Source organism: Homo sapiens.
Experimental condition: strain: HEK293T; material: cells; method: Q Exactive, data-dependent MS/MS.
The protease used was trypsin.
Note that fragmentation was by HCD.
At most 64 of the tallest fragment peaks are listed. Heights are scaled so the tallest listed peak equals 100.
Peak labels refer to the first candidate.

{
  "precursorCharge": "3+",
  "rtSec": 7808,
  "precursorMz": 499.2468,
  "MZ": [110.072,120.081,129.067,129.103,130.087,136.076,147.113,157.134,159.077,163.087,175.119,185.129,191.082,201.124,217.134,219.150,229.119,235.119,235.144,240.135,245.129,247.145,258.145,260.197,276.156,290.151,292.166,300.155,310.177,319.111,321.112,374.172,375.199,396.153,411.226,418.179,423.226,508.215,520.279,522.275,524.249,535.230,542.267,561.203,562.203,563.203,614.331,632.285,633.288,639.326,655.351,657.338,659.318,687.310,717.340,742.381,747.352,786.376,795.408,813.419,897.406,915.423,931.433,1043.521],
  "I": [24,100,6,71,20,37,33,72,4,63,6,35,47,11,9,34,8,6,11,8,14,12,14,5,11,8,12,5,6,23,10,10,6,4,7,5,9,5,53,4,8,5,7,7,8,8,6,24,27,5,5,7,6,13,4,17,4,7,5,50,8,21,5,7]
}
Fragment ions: 147.113 [y1], 276.156 [y2], 423.226 [y3], 520.279 [y4], 657.338 [y5], 786.376 [y6], 915.423 [y7], 1043.521 [y8], 191.082 [b1], 290.151 [b2], 129.103 [y1-H2O], 130.087 [y1-NH3], 258.145 [y2-H2O], 639.326 [y5-H2O], 897.406 [y7-H2O], 163.087 [a1], 217.134 [int(PF-CO)], 235.119 [int(HP)], 245.129 [int(PF)], 292.166 [int(YK)], 374.172 [int(PFE)], 396.153 [int(EEH)], 524.249 [int(KEEH)], 110.072 [H immonium], 120.081 [F immonium], 136.076 [Y immonium]
ID: [Carbamyl]-FVYKEEHPFEK
Estimated confidence: high
Competing matches: nothing close
Mods: carbamylation on the N-terminus; Chemical formula: C71H98N16O20; Matched intensity: 56%; Protein match: Gamma-aminobutyric acid receptor-associated protein (GABARAP, O95166); Taxon: Homo sapiens; Neutral mass: 1494.719 Da